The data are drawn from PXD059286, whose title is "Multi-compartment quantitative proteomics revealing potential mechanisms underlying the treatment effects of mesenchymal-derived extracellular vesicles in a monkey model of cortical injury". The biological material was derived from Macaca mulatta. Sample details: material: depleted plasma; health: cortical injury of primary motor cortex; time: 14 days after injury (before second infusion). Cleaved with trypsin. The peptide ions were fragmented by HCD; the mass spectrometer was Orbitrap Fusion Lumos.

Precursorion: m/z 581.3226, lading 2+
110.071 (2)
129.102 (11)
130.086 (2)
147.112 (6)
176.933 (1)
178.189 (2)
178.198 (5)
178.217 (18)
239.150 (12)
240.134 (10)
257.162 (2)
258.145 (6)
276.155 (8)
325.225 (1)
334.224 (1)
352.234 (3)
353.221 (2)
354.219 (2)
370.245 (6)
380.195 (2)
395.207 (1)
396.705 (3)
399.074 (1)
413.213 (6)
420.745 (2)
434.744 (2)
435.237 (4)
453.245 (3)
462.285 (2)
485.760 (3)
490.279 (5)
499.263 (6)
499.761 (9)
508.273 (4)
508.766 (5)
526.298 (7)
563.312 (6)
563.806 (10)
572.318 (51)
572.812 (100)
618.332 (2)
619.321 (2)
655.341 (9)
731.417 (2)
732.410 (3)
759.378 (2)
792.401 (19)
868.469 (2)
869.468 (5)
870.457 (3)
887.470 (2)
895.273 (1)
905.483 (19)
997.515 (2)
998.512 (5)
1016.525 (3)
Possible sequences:
- QKLHELHEK - 0.99
Mass error: +0.4 ppm | Share of listed intensity explained: 83% | Backbone bonds with an ion: 7 of 8 | Order taken from the database: Q1-K2
Peak annotations:
* 110.071 = imm(H)
* 129.102 = y1-H2O
* 130.086 = y1-NH3
* 147.112 = y1
* 239.150 = b2-H2O
* 240.134 = b2-NH3
* 257.162 = b2
* 258.145 = y2-H2O
* 276.155 = y2
* 352.234 = b3-H2O
* 353.221 = b3-NH3
* 370.245 = b3
* 380.195 = int LHE
* 395.207 = y3-H2O
* 396.705 = y6++
* 413.213 = y3
* 434.744 = b7-H2O++
* 435.237 = b7-NH3++
* 453.245 = y7++
* 490.279 = b4-NH3
* 499.263 = b8-H2O++
* 499.761 = b8-NH3++
* 508.273 = b8++
* 526.298 = y4
* 572.318 = p-H2O++
* 572.812 = p-NH3++
* 618.332 = b5-H2O
* 619.321 = b5-NH3
* 655.341 = y5
* 731.417 = b6-H2O
* 732.410 = b6-NH3
* 792.401 = y6
* 868.469 = b7-H2O
* 869.468 = b7-NH3
* 887.470 = y7-H2O
* 905.483 = y7
* 997.515 = b8-H2O
* 998.512 = b8-NH3